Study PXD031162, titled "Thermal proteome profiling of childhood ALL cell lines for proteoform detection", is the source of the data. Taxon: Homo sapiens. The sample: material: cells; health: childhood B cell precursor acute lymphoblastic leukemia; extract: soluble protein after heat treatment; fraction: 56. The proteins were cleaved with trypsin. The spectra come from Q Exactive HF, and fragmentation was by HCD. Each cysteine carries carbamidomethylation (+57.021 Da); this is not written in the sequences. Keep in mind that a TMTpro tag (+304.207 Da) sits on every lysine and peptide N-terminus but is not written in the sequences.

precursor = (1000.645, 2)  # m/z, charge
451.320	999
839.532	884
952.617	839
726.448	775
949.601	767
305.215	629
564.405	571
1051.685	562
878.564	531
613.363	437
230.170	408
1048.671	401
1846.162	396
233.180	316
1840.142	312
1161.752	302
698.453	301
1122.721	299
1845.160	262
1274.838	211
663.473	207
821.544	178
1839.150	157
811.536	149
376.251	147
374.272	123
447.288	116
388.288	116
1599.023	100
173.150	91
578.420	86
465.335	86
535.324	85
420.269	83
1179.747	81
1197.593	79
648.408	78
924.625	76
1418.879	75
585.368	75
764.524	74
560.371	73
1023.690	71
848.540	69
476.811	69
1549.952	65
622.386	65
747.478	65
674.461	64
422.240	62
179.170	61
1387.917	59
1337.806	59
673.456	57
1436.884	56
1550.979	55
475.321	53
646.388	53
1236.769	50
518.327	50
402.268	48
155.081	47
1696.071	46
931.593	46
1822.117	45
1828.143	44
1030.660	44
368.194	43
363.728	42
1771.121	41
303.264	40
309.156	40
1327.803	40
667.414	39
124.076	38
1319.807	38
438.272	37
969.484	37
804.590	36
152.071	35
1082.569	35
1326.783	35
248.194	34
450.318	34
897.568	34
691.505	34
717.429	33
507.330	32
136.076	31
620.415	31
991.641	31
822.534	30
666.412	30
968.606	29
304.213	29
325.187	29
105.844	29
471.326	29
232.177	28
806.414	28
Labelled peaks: 451.320 -> y(1)+ +K | 564.405 -> y(2)+ +L | 663.473 -> y(3)+ +V | 764.524 -> y(4)+ +T | 821.544 -> y(5)+ +G | 878.564 -> y(6)+ +G | 949.601 -> y(7)+ +A | 1048.671 -> y(8)+ +V | 1161.752 -> y(9)+ +L | 1274.838 -> y(10)+ +L | 1387.917 -> y(11)+ +L | 1599.023 -> y(13)+ +PN | 402.268 -> b(1)+ +P | 613.363 -> b(3)+ +PN | 726.448 -> b(4)+ +L | 839.532 -> b(5)+ +L | 952.617 -> b(6)+ +L | 1051.685 -> b(7)+ +V | 1122.721 -> b(8)+ +A | 1179.747 -> b(9)+ +G | 1236.769 -> b(10)+ +G | 1337.806 -> b(11)+ +T | 1436.884 -> b(12)+ +V | 931.593 -> y(7)-H2O+ | 1030.660 -> y(8)-H2O+ | 1319.807 -> b(11)-H2O+ | 1418.879 -> b(12)-H2O+ | 374.272 -> a(1)+ | 471.326 -> a(2)+ | 585.368 -> a(3)+ | 698.453 -> a(4)+ | 811.536 -> a(5)+ | 924.625 -> a(6)+ | 1023.690 -> a(7)+ | 991.641 -> p-H2O++ | 325.187 -> internal-PNL | 438.272 -> internal-PNLL | 305.215 -> tag ion
Candidates, best first:
* PPNLLLVAGGTVLK (99%)
Chemical formula: C81[13C]14H164N18[15N]4O23 | Calculated mass: 1999.2691 Da | Intensity explained: 68% | Backbone bonds with an ion: 12 of 13 | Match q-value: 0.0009 | Protein: Mitogen-activated protein kinase kinase kinase 7 (MAP3K7, O43318) | Precursor neutral mass: 1999.275 Da